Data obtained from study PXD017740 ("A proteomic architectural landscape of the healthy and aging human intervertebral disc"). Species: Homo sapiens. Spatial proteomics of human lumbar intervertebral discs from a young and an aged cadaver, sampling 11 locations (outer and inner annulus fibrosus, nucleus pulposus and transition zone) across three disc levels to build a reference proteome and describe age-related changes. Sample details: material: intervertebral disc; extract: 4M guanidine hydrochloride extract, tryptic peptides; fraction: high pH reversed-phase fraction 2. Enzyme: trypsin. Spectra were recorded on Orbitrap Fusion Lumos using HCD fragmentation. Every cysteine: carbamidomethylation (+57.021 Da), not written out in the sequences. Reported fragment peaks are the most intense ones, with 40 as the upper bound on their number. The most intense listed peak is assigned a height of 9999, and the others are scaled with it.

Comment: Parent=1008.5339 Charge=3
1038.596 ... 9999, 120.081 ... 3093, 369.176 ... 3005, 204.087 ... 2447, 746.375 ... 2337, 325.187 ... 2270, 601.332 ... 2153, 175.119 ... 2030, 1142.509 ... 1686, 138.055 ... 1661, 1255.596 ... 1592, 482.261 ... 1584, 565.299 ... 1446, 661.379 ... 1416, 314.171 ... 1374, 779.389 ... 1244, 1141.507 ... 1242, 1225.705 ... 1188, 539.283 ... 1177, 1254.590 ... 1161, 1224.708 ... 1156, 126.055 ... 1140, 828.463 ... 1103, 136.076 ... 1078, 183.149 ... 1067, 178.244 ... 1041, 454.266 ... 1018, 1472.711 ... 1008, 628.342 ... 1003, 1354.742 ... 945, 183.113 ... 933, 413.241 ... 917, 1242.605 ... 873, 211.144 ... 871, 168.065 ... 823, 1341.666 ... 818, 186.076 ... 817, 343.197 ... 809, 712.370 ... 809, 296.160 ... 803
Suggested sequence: (fo)-LNNLTFLYLDHNALESVPLNLPESLR, probability 0.25; or LNNLT(fo)FLYLDHNALESVPLNLPESLR, probability 0.10
Peak assignments for the leading candidate: imm(F) = 120.081 | imm(Y) = 136.076 | y1 = 175.119 | int(ALE-H2O) = 296.160 | int(ALE) = 314.171 | int(PLN) = 325.187 | y5 = 601.332 | b13++ = 779.389 | y7 = 828.463 | y9 = 1038.596 | y11 = 1224.708 | y11 isotope = 1225.705